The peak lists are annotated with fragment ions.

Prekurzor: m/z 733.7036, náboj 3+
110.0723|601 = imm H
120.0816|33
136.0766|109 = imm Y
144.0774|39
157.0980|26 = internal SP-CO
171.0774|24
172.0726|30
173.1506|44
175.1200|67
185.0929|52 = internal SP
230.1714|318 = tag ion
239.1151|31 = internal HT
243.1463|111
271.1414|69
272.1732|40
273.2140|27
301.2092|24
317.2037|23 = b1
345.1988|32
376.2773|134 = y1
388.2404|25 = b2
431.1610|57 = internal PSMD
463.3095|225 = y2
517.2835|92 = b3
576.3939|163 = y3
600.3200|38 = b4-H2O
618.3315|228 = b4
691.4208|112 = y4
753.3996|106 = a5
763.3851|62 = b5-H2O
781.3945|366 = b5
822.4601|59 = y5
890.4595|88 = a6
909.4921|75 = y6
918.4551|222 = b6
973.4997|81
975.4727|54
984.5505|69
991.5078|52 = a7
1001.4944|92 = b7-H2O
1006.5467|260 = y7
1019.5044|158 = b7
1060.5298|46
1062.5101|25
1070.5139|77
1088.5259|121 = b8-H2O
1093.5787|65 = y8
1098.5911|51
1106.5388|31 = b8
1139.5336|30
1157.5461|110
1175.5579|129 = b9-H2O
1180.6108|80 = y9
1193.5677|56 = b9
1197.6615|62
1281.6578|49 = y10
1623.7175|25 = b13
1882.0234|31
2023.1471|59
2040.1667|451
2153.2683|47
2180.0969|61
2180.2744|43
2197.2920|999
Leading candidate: (+229.16)-SAETYHTSSPSMDISK(+229.16)
Probability correct: 99%
Alternative assignments: none
Modifications: a TMT 6/10/11-plex tag on the N-terminus and a TMT 6/10/11-plex tag on K16
Elemental formula: C88[13C]8H153N21[15N]2O33S
Monoisotopic mass: 2198.0931 Da
Share of listed intensity explained: 60%
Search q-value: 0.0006
Source protein: Threonine synthase (thrC, Q0K9F9)
Position in protein: 313-328
Neutral mass: 2198.089 Da

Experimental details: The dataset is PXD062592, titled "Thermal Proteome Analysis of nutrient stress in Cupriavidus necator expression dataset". Biological source: Cupriavidus necator H16. Cells lysed in urea or heated over a 30–100 °C gradient then lysed; tryptic digestion, TMT-10plex labelling for thermal profiling; nano-LC C18, 300 min gradient; Q Exactive positive mode, top-12 DDA HCD; MaxQuant search. Conditions of this sample: strain: H16; material: cells. Cleaved with trypsin. Run on Q Exactive. Fragments with a clear isotope pattern were recalculated as singly charged ions.